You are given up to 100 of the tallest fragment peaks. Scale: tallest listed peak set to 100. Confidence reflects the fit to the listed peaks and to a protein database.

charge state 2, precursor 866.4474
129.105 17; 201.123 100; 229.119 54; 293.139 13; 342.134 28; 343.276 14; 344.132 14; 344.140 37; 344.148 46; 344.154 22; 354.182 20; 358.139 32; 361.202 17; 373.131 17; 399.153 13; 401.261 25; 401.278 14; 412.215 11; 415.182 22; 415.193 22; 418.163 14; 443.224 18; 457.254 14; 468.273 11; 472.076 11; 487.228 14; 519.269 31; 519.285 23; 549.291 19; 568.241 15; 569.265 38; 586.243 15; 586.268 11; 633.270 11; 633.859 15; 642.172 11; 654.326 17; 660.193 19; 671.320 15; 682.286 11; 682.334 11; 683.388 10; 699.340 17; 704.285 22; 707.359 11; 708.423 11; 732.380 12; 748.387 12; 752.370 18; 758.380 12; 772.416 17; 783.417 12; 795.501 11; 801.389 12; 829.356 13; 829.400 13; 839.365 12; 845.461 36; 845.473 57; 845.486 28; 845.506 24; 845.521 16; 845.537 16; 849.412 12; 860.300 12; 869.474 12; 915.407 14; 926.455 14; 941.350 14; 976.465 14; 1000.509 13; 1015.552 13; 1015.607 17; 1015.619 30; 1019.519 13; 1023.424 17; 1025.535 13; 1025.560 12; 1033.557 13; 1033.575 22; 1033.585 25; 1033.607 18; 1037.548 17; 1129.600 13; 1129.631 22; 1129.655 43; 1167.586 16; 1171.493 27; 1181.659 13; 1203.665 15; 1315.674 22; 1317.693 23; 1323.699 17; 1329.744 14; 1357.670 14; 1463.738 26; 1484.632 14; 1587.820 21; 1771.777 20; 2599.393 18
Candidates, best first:
1. DIDANGILNVSAVDKST (confidence 0.99)
Modified residues: none
Chemical formula: C72H122N20O29
Calculated monoisotopic mass: 1730.8687 Da
Precursor mass error: +6.7 ppm
Share of listed intensity explained: 23%
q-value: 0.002
Source protein: Heat shock cognate 71 kDa protein (HSPA8, P11142)
Position in protein: 479-495
Species: Homo sapiens
Order not fixed by the main ion series: D1-I2, L8-N9, S11-A12, V13-T17
Peaks accounted for: 549.29 (y5) | 707.36 (y7) | 1033.56 (y10) | 1203.67 (y12) | 1317.69 (y13) | 229.12 (b2) | 344.15 (b3) | 415.18 (b4) | 586.24 (b6) | 699.34 (b7) | 926.46 (b9) | 1025.54 (b10) | 1015.55 (y10-H2O) | 1129.60 (y11-NH3) | 568.24 (b6-H2O) | 201.12 (a2) | 358.14 (int(DANG))

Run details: The sample was sourced from Homo sapiens. Recorded for this sample: run type: fraction series; strain: IHW09090; material: HLA-homozygous B lymphoblastoid cells; medium: RPMI with 15% fetal bovine serum and sodium pyruvate; extract: HLA-DQ-bound peptides (SPVL3 antibody affinity eluate); fraction: RP-HPLC fraction 21. The peptides were not produced by a protease digestion step. The peptides were measured on TripleTOF 5600.